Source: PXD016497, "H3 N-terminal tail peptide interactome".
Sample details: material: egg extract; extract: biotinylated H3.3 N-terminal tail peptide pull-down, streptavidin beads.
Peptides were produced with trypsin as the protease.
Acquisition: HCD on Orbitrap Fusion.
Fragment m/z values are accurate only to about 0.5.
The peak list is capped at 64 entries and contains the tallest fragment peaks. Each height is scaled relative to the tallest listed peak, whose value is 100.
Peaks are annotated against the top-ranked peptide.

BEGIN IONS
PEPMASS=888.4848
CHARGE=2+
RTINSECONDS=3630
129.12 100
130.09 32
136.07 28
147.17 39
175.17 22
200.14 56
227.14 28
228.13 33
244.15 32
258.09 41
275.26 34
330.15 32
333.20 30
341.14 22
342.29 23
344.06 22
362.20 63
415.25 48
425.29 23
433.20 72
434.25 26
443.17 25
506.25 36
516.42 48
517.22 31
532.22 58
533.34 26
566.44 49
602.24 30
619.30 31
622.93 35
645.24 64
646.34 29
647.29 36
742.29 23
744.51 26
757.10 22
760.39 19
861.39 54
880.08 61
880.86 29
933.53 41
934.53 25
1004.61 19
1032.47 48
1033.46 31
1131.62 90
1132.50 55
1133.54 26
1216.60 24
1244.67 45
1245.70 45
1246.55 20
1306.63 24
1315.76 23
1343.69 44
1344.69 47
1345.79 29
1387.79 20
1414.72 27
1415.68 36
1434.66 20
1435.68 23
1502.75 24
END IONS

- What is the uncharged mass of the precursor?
  In daltons, 1774.955, from (m/z − 1.00728) × 2.

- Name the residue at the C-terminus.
  Lysine (K).

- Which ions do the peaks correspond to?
  * 129.12 = y1-H2O+
* 1131.62 = b10+
* 433.20 = y4+
* 362.20 = y3+
* 532.22 = y5+
* 1132.50 = b10+ isotope
* 566.44 = b10++
* 1032.47 = b9+
* 1244.67 = b11+
* 1343.69 = b12+
* 933.53 = b8+
* 147.17 = y1+
* 506.25 = b4+
* 622.93 = b11++
* 275.26 = y2+
* 244.15 = b2+
* 1033.46 = b9+ isotope
* 619.30 = b5+
* 602.24 = b5-NH3+
* 227.14 = b2-NH3+
* 1414.72 = b13+
* 533.34 = y5+ isotope
* 434.25 = y4+ isotope
* 744.51 = y7+
* 934.53 = b8+ isotope
* 1315.76 = a12+

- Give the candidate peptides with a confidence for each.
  {"SRFDIAENVVIVASQK": "99%"}